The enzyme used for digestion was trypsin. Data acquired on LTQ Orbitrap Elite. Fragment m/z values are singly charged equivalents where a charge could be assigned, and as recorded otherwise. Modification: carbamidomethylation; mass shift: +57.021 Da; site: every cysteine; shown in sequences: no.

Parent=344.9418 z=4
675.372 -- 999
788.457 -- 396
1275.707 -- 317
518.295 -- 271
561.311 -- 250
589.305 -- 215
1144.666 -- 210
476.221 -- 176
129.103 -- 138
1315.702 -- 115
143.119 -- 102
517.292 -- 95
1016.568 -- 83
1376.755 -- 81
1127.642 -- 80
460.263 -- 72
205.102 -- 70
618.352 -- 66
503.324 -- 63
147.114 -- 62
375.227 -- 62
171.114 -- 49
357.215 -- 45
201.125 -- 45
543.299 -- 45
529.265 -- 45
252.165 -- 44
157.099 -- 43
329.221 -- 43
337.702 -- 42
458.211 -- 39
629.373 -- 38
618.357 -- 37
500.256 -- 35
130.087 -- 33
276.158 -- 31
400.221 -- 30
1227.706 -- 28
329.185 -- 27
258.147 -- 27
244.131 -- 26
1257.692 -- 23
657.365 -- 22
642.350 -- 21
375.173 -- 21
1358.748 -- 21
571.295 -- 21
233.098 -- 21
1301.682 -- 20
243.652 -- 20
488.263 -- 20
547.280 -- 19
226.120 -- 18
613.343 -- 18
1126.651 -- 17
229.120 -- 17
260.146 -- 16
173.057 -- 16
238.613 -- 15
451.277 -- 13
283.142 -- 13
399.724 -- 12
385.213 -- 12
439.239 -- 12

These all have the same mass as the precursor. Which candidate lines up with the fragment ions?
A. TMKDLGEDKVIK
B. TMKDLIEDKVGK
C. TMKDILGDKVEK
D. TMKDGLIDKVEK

Choice C, TMKDILGDKVEK. Tally of matched b and y ions: 10 for A, 11 for B, 16 for C and 13 for D.

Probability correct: 99%
Peak annotations: 147.114: y1 | 276.158: y2 | 375.227: y3 | 503.324: y4 | 252.165: y4 2+ | 618.352: y5 | 675.372: y6 | 788.457: y7 | 451.277: y8 2+ | 1016.568: y9 | 1144.666: y10 | 1275.707: y11 | 233.098: b2 | 476.221: b4 | 238.613: b4 2+ | 589.305: b5 | 129.103: y1-H2O | 130.087: y1-NH3 | 258.147: y2-H2O | 357.215: y3-H2O | 243.652: y4-NH3 2+ | 657.365: y6-H2O | 329.185: y6-H2O 2+ | 1126.651: y10-H2O | 1127.642: y10-NH3 | 1257.692: y11-H2O | 458.211: b4-H2O | 571.295: b5-H2O | 205.102: a2 | 561.311: a5 | 1376.755: parent | 143.119: internal LG-CO | 171.114: internal LG | 173.057: internal GD | 201.125: internal DI-CO | 229.120: internal DI | 244.131: internal KD | 260.146: internal MK | 375.173: internal MKD | 400.221: internal GDKV